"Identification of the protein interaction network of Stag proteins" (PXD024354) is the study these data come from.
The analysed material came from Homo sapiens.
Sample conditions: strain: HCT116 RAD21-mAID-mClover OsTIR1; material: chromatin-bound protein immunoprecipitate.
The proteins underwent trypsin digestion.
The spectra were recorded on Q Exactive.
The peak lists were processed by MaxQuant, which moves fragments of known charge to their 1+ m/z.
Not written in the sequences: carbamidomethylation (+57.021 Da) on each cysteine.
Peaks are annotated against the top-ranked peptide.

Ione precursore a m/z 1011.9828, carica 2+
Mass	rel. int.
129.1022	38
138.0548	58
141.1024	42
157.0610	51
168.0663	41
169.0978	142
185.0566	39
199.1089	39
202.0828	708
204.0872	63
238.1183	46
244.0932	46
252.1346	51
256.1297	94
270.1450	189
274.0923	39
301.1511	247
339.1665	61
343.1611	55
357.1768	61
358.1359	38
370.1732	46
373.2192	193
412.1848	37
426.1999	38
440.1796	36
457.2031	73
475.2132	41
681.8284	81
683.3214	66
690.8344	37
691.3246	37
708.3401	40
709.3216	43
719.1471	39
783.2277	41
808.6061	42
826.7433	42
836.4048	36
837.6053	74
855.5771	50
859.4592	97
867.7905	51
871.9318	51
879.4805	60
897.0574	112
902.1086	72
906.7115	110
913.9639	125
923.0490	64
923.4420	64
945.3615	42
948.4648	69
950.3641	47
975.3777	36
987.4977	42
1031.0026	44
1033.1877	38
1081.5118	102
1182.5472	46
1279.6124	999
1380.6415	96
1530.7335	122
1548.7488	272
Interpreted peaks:
y13: 1279.61
b2: 202.08
y16: 1548.75
b3: 301.15
y3: 373.22
PAT internal: 270.15
PA internal: 169.10
y16-H2O: 1530.73
y11: 1081.51
SPA internal: 256.13
y14-H2O++: 681.83
b5-H2O: 457.20
y9: 923.44
SPAT internal: 357.18
SSPA internal: 343.16
PAT-H2O internal: 252.13
b4-H2O: 370.17
SPA-H2O internal: 238.12
y12: 1182.55
PA-CO internal: 141.10
b5: 475.21
b2-NH3: 185.06
TP internal: 199.11
y14++: 690.83
y8: 836.40
ID: SNVSSPATPTASSSSSTTPTR 99%
Molecular formula: C80H135N25O36
Calculated mass: 2021.9502 Da
Precursor mass error: +0.4 ppm
Matched intensity: 64%
Bond coverage: 10 of 20
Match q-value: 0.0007
Order taken from the database: S1-N2, P6-A7, A11-S12, S14-T18, P19-R21